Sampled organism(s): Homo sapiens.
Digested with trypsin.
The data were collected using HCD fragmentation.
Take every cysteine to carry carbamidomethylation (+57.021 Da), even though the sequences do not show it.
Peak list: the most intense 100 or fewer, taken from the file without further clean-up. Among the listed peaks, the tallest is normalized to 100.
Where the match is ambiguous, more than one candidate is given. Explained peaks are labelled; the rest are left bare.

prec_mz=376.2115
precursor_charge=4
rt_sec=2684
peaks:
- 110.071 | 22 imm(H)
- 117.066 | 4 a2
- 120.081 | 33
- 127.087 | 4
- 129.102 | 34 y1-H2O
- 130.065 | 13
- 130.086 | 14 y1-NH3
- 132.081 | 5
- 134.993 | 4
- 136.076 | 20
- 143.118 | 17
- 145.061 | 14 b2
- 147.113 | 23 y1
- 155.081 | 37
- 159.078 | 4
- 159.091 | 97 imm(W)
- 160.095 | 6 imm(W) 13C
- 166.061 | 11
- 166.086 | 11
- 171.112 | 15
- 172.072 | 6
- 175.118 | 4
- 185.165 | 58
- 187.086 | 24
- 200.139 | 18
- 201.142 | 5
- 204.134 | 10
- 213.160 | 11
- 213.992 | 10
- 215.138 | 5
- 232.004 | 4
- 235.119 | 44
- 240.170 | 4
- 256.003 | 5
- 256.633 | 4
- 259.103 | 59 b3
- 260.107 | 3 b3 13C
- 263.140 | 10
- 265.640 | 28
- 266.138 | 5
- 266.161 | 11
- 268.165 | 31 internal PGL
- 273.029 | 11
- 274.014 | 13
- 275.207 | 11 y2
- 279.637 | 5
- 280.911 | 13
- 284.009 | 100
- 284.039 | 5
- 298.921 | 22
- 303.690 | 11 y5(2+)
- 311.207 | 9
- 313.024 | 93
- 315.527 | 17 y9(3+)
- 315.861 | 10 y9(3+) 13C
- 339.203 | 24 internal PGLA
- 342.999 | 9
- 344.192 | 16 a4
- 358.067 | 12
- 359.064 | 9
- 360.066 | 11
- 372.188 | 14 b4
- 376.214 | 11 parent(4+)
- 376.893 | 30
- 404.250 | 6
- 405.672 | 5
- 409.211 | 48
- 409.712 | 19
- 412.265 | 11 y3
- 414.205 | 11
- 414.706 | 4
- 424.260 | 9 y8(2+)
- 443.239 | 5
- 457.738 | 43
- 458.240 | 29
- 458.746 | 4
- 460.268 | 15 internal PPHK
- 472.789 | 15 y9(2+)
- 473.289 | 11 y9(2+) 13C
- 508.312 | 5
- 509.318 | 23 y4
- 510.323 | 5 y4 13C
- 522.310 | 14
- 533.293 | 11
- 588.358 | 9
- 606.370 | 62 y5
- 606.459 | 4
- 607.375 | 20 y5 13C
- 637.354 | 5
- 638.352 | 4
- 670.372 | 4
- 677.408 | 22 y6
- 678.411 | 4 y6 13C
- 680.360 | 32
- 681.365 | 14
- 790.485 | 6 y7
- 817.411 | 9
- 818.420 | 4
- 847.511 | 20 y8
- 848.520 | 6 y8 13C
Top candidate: SGNLWPGLAPPHKK
ID confidence: 99%
PTMs: none
Molecular formula: C70H108N20O17
Error: -2.2 ppm
Intensity explained: 38%
Protein match: Ubiquitin carboxyl-terminal hydrolase 33 (USP33, Q8TEY7)
Residues: 443-456